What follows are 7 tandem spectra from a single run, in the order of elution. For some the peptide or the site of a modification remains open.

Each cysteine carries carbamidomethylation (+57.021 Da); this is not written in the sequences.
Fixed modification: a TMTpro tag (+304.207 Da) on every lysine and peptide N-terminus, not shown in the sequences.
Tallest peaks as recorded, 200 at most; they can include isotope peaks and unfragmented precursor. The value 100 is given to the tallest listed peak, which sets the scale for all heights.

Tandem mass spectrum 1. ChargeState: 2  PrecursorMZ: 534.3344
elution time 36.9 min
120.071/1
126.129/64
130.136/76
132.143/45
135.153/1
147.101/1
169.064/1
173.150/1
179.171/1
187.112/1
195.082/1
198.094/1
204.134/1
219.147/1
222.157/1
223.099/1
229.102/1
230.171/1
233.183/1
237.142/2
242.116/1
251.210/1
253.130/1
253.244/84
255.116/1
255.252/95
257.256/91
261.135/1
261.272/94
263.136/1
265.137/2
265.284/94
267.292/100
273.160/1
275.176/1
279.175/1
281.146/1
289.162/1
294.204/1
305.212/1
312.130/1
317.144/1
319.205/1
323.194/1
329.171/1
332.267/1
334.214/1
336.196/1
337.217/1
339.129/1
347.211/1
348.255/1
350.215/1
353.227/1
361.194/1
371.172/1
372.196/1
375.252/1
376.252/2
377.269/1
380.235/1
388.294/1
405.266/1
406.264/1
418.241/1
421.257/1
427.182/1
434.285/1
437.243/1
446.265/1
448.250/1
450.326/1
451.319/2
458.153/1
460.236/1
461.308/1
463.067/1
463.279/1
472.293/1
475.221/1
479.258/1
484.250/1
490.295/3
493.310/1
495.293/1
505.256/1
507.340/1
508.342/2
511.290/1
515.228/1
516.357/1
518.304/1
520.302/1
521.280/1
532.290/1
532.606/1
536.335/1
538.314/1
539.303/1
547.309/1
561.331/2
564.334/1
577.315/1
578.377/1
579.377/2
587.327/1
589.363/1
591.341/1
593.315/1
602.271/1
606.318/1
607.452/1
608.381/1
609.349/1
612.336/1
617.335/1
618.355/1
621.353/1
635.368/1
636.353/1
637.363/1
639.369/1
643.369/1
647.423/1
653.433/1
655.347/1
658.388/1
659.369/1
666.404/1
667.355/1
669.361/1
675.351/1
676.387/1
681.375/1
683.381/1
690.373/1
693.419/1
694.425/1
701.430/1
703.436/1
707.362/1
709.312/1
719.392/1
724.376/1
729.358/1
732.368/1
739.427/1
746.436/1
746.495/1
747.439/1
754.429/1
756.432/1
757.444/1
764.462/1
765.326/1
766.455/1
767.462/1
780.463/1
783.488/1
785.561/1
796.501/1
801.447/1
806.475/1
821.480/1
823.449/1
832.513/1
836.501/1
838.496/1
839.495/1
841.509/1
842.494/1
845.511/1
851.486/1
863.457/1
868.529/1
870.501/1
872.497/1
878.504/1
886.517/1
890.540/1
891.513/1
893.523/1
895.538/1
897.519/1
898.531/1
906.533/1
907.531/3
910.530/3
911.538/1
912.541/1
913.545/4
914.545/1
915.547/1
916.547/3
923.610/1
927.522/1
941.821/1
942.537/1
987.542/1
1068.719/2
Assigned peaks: no assignments
Match: not identified

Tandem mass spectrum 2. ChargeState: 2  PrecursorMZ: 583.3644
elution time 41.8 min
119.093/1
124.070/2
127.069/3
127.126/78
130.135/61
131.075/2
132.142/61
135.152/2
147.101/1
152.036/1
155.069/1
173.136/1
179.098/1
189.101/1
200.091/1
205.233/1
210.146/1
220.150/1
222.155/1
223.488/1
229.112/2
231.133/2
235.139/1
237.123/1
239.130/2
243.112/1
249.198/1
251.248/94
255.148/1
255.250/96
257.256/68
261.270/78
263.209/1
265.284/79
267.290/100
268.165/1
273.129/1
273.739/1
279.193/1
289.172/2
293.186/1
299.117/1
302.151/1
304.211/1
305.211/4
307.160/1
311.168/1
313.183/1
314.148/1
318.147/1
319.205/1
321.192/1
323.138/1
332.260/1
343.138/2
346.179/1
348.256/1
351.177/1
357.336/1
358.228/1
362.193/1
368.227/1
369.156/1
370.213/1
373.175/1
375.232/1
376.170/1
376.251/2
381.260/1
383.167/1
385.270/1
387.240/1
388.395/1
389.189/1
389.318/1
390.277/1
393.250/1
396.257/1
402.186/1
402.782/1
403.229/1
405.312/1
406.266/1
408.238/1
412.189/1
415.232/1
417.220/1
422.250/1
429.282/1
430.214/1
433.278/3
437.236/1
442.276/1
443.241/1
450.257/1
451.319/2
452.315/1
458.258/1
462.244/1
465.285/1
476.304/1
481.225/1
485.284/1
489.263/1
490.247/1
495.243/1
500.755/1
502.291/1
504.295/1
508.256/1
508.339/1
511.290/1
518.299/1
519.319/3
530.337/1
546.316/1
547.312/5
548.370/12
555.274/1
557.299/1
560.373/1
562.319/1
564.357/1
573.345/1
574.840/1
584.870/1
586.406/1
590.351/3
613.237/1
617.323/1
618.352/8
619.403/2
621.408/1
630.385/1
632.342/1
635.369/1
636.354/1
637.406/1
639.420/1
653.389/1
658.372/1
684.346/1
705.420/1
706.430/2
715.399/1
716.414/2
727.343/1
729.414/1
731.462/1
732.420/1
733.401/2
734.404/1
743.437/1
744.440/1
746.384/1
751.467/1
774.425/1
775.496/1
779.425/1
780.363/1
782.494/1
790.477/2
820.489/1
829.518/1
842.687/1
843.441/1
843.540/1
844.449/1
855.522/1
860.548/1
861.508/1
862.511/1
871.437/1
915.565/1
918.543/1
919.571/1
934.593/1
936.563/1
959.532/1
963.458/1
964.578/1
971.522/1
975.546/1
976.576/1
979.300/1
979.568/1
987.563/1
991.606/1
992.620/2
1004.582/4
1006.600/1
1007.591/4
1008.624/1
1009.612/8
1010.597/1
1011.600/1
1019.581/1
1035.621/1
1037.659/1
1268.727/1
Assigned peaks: y1 = 451.319, y2 = 548.370, y3 = 619.403, b4 = 547.312, b5 = 618.352, b6 = 715.399, a4 = 519.319, a5 = 590.351, parent-NH3^2 = 574.840, tag ion = 305.211, reporter ion = 127.126, reporter ion = 130.135, reporter ion = 132.142, reporter ion = 135.152
Match: GGAGAPK
Assignment confidence: 45%

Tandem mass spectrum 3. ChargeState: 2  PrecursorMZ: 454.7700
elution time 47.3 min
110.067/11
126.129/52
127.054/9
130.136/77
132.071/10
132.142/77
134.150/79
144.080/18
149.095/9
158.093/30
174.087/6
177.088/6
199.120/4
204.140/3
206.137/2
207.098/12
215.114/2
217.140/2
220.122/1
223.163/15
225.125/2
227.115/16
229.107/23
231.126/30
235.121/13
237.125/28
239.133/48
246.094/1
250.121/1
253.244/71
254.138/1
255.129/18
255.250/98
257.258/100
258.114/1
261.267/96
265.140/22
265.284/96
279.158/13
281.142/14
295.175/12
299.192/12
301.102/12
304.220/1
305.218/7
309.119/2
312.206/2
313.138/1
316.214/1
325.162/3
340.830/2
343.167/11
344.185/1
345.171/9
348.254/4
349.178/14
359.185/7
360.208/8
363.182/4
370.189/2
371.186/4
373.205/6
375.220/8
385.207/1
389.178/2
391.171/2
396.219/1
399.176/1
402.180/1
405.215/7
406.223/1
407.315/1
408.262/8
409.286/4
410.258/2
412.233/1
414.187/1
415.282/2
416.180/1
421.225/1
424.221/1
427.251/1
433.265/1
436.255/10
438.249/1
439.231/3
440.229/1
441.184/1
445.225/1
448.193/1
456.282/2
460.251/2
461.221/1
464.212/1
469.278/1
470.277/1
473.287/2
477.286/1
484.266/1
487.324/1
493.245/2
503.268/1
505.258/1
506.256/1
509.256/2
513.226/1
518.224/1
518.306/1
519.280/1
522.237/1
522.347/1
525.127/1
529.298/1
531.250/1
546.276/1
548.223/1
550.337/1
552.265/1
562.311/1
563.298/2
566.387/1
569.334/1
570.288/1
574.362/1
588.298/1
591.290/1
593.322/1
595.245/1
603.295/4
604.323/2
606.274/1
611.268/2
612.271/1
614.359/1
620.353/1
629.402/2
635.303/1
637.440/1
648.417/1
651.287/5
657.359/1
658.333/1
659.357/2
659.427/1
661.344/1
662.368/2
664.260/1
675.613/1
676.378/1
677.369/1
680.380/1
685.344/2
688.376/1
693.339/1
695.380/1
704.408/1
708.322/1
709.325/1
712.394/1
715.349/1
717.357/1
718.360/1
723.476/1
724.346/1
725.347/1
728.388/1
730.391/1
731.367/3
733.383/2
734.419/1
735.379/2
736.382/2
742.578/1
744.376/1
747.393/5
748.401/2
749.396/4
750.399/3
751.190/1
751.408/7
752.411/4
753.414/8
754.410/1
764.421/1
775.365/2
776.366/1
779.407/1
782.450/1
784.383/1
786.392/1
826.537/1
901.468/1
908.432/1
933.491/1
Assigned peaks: no assignments
Match: unassigned

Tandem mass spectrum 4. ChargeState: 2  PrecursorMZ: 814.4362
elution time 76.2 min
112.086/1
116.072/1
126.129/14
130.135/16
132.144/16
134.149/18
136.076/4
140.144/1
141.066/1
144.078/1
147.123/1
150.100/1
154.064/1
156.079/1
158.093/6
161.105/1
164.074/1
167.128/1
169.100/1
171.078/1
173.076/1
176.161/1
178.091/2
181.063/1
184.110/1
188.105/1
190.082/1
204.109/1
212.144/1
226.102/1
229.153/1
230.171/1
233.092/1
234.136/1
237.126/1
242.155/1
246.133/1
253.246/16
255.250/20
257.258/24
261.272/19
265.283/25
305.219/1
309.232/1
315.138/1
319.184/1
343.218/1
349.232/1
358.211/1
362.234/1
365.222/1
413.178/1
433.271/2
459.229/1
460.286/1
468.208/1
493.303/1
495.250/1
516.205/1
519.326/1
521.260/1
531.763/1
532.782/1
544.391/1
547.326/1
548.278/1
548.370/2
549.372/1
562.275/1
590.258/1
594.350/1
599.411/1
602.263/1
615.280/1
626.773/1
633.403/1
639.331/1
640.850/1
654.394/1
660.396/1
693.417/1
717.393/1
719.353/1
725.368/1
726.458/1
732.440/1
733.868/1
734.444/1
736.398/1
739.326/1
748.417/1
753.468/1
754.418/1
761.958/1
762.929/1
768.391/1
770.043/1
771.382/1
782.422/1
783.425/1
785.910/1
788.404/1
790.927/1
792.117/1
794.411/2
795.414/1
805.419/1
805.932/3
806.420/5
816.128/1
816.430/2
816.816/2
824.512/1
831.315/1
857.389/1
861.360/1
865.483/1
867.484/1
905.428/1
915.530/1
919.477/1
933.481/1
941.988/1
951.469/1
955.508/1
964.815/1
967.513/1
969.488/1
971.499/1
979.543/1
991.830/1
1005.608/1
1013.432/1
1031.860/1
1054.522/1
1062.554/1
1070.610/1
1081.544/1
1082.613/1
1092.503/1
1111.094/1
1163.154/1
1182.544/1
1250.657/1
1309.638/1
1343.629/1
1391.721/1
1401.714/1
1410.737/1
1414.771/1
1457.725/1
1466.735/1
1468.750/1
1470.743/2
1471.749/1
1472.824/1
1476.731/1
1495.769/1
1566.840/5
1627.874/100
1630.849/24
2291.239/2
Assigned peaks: y5 = 548.278, y8 = 805.419, y10 = 1081.544, b1 = 433.271, b2 = 547.326, b3 = 660.396, b6 = 967.513, y1-NH3 = 158.093, y8-NH3 = 788.404, y9-NH3 = 951.469, y10-NH3^2 = 532.782, a2 = 519.326, parent-NH3^2 = 805.932, parent = 1627.874, R-NH3 immonium = 112.086, Y immonium = 136.076, reporter ion = 126.129, reporter ion = 130.135, reporter ion = 132.144, reporter ion = 134.149
Match: QNIYSGLQASSR
Assignment confidence: 40%

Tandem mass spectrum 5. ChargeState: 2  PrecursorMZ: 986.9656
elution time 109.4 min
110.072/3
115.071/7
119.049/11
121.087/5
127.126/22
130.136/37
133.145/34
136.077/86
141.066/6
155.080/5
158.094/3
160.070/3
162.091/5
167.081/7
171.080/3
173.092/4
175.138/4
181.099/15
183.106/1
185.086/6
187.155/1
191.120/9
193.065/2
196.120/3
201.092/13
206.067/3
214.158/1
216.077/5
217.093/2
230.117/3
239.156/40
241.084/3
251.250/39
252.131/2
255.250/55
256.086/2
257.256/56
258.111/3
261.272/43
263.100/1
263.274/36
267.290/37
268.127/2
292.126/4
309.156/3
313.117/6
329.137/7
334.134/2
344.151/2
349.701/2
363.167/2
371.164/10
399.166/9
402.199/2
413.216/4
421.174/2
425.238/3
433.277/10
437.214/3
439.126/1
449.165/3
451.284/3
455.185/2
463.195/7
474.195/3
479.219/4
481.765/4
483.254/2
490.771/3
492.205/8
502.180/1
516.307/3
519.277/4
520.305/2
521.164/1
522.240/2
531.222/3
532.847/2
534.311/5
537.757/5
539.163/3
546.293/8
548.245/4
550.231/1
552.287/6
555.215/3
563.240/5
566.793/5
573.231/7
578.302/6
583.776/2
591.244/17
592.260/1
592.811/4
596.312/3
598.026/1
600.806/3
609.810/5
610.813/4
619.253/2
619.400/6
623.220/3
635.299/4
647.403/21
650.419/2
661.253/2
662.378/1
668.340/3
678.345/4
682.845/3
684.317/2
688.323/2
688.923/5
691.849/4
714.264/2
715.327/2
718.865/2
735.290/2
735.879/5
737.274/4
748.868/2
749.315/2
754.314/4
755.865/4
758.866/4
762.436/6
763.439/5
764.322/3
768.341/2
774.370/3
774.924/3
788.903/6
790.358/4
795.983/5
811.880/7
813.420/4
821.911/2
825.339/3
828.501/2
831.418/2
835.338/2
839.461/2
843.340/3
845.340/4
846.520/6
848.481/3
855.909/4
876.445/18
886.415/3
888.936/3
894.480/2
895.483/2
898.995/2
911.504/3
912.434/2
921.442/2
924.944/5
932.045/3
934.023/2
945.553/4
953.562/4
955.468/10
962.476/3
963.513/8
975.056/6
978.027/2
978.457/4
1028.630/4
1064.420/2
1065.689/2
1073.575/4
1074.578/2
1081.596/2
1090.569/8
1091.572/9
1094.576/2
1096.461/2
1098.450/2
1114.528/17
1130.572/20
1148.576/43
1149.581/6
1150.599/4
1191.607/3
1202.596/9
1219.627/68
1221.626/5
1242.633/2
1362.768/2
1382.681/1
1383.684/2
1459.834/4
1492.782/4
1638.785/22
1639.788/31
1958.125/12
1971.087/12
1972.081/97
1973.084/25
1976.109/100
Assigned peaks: no assignments
Match: no confident match

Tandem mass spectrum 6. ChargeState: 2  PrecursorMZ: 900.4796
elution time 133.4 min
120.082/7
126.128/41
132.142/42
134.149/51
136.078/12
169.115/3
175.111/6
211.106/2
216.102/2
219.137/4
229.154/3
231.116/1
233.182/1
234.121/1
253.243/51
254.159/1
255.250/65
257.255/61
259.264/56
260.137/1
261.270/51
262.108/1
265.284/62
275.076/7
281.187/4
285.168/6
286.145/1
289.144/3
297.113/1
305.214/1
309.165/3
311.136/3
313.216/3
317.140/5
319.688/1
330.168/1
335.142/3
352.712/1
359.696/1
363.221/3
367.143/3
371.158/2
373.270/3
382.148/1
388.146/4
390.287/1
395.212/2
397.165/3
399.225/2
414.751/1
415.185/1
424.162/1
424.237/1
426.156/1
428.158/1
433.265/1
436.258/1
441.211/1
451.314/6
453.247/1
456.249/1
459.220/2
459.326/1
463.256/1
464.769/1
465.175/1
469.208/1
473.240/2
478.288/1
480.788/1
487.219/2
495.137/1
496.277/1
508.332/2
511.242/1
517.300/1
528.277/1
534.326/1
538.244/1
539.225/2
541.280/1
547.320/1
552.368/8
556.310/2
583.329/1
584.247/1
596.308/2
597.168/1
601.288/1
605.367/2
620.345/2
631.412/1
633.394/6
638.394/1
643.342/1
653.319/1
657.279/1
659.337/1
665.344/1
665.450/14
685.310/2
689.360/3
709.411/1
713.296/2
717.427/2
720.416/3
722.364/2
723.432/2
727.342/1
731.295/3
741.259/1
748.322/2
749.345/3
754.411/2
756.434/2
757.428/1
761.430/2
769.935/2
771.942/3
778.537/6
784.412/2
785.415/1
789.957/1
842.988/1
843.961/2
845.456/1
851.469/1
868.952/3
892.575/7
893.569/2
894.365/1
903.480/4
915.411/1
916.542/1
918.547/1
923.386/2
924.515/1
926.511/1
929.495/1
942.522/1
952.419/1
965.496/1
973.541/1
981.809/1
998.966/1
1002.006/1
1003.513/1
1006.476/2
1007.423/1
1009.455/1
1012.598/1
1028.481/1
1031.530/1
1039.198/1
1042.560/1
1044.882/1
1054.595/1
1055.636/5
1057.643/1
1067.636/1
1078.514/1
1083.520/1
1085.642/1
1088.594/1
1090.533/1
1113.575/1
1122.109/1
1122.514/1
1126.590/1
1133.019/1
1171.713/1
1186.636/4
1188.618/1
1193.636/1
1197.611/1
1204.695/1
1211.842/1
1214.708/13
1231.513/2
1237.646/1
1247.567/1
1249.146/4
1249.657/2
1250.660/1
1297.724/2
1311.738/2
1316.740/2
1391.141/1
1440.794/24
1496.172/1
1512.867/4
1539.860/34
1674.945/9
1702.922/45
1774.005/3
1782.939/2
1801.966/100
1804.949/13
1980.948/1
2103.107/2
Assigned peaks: no assignments
Match: no reliable match

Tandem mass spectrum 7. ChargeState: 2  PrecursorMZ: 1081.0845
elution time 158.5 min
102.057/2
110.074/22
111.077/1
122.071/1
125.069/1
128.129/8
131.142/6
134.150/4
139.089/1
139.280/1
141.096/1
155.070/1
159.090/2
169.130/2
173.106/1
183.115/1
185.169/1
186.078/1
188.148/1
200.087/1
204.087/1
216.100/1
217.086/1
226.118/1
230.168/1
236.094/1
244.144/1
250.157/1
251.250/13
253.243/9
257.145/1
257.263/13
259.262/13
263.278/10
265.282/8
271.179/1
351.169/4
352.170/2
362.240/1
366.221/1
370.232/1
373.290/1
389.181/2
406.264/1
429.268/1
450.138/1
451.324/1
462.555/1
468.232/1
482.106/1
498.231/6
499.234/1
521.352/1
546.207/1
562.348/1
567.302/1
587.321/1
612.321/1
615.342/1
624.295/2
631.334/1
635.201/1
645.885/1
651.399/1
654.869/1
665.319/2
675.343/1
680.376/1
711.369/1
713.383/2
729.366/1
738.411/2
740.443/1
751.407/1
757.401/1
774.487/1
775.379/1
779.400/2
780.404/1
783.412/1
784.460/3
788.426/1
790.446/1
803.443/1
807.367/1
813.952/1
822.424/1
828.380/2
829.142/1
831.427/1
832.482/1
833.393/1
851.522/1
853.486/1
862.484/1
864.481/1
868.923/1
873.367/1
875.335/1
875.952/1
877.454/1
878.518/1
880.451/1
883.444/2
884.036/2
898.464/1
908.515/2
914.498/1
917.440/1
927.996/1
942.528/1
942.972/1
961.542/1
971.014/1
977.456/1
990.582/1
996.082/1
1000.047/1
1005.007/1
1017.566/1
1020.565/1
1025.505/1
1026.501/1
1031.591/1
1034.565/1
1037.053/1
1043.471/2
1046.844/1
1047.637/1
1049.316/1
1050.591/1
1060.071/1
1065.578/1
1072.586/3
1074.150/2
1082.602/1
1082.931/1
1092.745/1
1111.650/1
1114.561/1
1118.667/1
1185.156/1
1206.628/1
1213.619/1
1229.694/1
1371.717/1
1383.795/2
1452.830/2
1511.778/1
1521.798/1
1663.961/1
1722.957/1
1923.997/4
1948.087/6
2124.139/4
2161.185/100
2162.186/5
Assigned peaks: no assignments
Match: not identified

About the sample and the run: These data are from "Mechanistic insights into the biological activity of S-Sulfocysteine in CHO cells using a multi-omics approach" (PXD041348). Biological source: Cricetulus griseus. Conditions of this sample: run type: fraction series; strain: CHO-K1 GS; material: cells; extract: tryptic peptides, high pH reversed-phase fraction; fraction: fraction 3. Proteins were proteolysed with trypsin. Instrument for these spectra: timsTOF Pro.